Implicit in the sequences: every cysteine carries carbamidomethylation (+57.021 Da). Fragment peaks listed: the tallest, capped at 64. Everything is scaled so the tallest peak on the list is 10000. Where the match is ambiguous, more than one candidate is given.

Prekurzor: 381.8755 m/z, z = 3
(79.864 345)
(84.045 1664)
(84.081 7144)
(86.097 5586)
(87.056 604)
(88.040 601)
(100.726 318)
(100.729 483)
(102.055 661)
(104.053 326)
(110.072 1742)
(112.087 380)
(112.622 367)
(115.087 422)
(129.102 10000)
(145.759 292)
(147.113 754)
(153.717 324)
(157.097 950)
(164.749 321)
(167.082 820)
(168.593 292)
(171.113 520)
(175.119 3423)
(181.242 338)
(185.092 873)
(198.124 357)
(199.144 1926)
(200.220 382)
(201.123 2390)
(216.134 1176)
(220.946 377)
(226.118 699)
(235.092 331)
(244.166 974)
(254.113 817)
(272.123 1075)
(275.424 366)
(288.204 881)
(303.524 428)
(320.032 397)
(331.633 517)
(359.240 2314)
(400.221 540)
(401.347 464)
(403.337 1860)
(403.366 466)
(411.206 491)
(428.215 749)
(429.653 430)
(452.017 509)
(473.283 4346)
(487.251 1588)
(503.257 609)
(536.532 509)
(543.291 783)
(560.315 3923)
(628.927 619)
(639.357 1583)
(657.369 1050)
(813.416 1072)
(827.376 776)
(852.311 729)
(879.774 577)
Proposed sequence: SKPSSPSNAIR
ID confidence: 99%
Other contenders: n/a
PTMs: none
Chemical formula: C47H82N16O17
Intensity explained: 50%
Bond coverage: 9 of 10
Protein's organism: Schistosoma mansoni
Residues whose order the peaks leave open: S1-K2
Peaks accounted for:
84.081	immonium K-NH3
86.097	immonium L/I
87.056	immonium N
112.087	immonium R-NH3
157.097	b_3^2+
175.119	y_1
198.124	b_2-H2O
216.134	b_2
254.113	PSS-H2O internal
272.123	PSS internal
288.204	y_2
359.240	y_3
400.221	b_4
473.283	y_4
487.251	b_5
543.291	y_5-NH3
560.315	y_5
639.357	y_6-H2O
657.369	y_6
813.416	y_8-H2O

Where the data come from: The biological source of the sample is Schistosoma mansoni. Recorded for this sample: material: esophageal fragment; time: adult, 45 days after mouse infection. Peptides were produced with trypsin as the protease.